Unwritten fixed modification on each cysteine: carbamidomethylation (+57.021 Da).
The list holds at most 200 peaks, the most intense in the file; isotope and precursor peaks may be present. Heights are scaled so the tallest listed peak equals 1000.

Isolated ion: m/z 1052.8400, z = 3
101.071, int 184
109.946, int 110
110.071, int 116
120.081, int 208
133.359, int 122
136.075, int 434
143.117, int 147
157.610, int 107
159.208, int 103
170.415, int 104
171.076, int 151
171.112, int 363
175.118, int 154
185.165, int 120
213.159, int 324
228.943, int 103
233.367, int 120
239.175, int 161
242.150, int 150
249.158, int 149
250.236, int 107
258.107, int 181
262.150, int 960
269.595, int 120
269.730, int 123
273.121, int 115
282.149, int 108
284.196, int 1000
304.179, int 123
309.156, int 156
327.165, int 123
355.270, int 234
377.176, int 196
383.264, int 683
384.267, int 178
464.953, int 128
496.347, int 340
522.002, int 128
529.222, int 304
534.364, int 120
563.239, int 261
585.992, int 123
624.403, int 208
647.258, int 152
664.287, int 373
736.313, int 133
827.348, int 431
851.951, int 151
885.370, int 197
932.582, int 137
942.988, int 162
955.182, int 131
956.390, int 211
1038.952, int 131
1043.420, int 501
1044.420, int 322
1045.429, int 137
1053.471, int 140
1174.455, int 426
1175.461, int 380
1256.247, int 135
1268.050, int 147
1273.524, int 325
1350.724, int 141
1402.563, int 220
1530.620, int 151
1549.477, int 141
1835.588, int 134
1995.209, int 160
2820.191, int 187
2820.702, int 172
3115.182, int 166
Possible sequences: {"AVIVIQPTPTQSDYLQEVMSEYTGEDSR": 0.99}
Mods: none
Molecular formula: C136H214N34O50S
Calculated monoisotopic mass: 3155.4969 Da
Backbone bonds with an ion: 18 of 27
Source protein: PRA1 family protein (Bm8029, A0A4E9FJ76)
Measured neutral mass: 3155.498 Da
Order not fixed by the main ion series: A1-V2, P7-D13, Y14-L15, G24-E25
Assignments:
immonium Q: 101.07
immonium Y: 136.08
a2: 143.12
b2: 171.11
y1: 175.12
int(VI-CO): 185.17
int(VI): 213.16
int(IQ): 242.15
int(QE): 258.11
y2: 262.15
y5-H2O^2: 273.12
b3: 284.20
int(QPT-H2O): 309.16
int(QPT): 327.17
a4: 355.27
y3: 377.18
b4: 383.26
b4+i: 384.27
b5: 496.35
int(PTQSD): 529.22
y5: 563.24
b6: 624.40
y6-NH3: 647.26
y6: 664.29
y7: 827.35
y8: 956.39
y9: 1043.42
y9+i: 1044.42
y9+2i: 1045.43
y10: 1174.46
y10+i: 1175.46
y11: 1273.52
b13: 1350.72
y12: 1402.56
y13: 1530.62

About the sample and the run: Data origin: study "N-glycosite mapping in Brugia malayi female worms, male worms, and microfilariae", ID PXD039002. Sample origin: Brugia malayi. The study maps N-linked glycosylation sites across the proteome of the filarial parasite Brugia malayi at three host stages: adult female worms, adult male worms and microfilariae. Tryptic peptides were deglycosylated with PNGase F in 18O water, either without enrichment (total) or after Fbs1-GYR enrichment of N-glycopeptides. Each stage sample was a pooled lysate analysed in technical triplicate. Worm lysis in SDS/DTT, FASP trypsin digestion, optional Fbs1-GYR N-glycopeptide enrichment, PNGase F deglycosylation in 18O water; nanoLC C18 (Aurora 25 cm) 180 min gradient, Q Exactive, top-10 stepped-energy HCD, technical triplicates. Sample details: material: whole worms; time: adult male; treatment: PNGase F deglycosylation in 18O water; extract: total tryptic peptides (no enrichment). Cleavage enzyme: trypsin. Source instrument: Q Exactive.